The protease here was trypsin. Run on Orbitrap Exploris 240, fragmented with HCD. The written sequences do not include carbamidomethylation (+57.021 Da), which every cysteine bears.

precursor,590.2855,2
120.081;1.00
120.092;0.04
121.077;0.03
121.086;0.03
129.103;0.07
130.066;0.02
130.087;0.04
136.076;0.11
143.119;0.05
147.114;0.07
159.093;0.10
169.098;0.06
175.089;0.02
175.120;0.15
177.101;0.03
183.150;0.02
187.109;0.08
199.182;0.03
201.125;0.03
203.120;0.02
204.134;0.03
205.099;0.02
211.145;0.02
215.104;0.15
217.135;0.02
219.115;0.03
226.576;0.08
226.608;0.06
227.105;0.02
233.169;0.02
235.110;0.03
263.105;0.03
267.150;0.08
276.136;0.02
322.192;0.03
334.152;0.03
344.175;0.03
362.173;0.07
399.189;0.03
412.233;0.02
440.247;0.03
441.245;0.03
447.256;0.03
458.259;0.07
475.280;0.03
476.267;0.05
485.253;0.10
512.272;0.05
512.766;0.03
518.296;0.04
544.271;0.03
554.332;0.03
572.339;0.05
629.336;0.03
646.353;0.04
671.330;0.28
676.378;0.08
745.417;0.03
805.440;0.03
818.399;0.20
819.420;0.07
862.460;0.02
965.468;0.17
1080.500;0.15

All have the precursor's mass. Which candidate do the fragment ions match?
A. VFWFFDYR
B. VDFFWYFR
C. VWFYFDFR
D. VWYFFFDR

Final answer: B, VDFFWYFR. A count of matched b and y ions gives 2 for A, 9 for B, 3 for C and 2 for D.

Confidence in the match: almost certain, 99%
Matched peaks: 120.08: imm. F, 671.33: y(4), 818.40: y(5), 965.47: y(6), 215.10: b(2), 175.12: y(1), 1080.50: y(7), 136.08: imm. Y, 485.25: y(3), 159.09: imm. W, 187.11: a(2), 362.17: b(3), 121.09: imm. F M+1, 235.11: internal DF-CO, 322.19: y(2), 263.11: internal DF